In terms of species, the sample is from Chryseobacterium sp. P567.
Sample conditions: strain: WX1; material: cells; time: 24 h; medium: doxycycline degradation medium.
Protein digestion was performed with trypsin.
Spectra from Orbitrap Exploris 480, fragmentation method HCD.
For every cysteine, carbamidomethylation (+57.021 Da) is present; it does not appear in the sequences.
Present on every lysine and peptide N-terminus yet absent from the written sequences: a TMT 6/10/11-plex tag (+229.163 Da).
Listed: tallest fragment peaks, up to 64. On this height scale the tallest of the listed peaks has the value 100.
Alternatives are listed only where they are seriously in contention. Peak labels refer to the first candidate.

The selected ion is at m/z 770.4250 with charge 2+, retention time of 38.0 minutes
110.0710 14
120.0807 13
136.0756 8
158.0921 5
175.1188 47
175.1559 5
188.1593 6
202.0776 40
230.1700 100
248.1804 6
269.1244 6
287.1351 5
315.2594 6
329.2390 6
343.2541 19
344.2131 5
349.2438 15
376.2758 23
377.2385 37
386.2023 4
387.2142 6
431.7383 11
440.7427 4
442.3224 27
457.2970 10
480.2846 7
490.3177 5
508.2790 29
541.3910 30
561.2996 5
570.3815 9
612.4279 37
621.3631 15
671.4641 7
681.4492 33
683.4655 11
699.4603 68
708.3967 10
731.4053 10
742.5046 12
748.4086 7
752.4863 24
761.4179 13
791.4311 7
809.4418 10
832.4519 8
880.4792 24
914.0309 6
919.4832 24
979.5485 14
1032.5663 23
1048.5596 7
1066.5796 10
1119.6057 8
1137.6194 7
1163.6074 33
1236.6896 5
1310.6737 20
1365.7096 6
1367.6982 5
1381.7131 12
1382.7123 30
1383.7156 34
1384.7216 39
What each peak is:
175.1188	y1
561.2996	y5
731.4053	y7
832.4519	y8
919.4832	y9
1032.5663	y10
1163.6074	y11
377.2385	b1
508.2790	b2
621.3631	b3
708.3967	b4
809.4418	b5
880.4792	b6
979.5485	b7
1066.5796	b8
1137.6194	b9
1236.6896	b10
158.0921	y1-NH3
287.1351	y2-NH3
386.2023	y3-NH3
791.4311	b5-H2O
1048.5596	b8-H2O
1119.6057	b9-H2O
349.2438	a1
480.2846	a2
761.4179	prec-H2O(2+)
120.0807	imm F
230.1700	cleaved tag
Leading candidate: FMLSTAVSAVER - firm, 99%
Theoretical neutral mass: 1538.8330 Da
Error: +1.6 ppm
Bond coverage: 11 of 11
Neutral mass: 1538.835 Da
Order not shown by the fragments: none